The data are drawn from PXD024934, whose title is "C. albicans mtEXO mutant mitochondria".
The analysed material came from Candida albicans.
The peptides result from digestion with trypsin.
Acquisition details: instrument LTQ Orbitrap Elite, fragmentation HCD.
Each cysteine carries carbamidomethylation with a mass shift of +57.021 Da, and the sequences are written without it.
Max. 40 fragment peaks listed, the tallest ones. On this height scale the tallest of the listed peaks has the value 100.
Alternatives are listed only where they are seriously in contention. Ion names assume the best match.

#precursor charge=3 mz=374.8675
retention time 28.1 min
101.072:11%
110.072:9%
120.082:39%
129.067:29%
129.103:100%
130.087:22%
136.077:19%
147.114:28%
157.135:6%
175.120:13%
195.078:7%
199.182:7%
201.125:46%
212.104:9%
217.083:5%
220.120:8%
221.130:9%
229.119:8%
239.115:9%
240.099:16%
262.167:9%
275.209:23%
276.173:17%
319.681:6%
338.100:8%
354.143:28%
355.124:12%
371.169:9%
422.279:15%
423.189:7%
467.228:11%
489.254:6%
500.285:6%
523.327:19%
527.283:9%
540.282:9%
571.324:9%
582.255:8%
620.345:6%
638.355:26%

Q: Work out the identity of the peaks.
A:
147.11	y1 +K
275.21	y2 +K
422.28	y3 +F
523.33	y4 +T
262.17	y4++
638.36	y5 +D
319.68	y5++
129.10	y1-H2O
130.09	y1-NH3
620.35	y5-H2O
489.25	y8-NH3++
239.12	b2-H2O
240.10	b2-NH3
354.14	b3-H2O
355.12	b3-NH3
467.23	b4-H2O
582.26	b5-H2O
101.07	a1
201.13	internal DI-CO
217.08	internal DT
229.12	internal DI
276.17	internal FK
120.08	imm(F)

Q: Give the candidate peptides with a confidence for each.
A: QQDIDTFKK
Confidence in the match: 99%
Lower-ranked matches: -